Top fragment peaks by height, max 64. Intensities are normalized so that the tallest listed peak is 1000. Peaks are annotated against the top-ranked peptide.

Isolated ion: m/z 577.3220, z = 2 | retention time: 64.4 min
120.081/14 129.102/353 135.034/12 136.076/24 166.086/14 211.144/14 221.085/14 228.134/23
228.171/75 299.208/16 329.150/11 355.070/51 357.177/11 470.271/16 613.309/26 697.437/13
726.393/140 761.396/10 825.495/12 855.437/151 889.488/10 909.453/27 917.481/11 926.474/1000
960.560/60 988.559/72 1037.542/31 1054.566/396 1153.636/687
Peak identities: y1 +F 166.086, y2 +Y 329.150, y4 +RQ 613.309, y5 +L 726.393, y6 +E 855.437, y7 +A 926.474, y8 +K 1054.566, b2 +VK 228.171, b3 +A 299.208, b6 +ELR 697.437, b7 +Q 825.495, b8 +Y 988.559, y7-NH3 909.453, y8-NH3 1037.542, b2-NH3 211.144, a8 960.560, precursor 1153.636, int(AELR) 470.271, immonium F 120.081, immonium Y 136.076
Leading candidate: VKAELRQYF (prob. 0.99)
Mods: none
Elemental formula: C54H84N14O14
Mass error: +0.3 ppm
Intensity explained: 85%
Bond coverage: 8 of 8
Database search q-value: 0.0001
Taxon: Homo sapiens
Measured neutral mass: 1152.629 Da
Order not shown by the fragments: none

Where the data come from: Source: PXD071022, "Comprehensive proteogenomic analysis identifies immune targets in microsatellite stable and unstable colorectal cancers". Species: Homo sapiens. Conditions of this sample: material: primary tumor tissue (colon); clinical group: colorectal adenocarcinoma; extract: HLA class I peptides (W6/32 immunoprecipitation). Protease digestion: not performed. The instrument in this experiment was Orbitrap Ascend.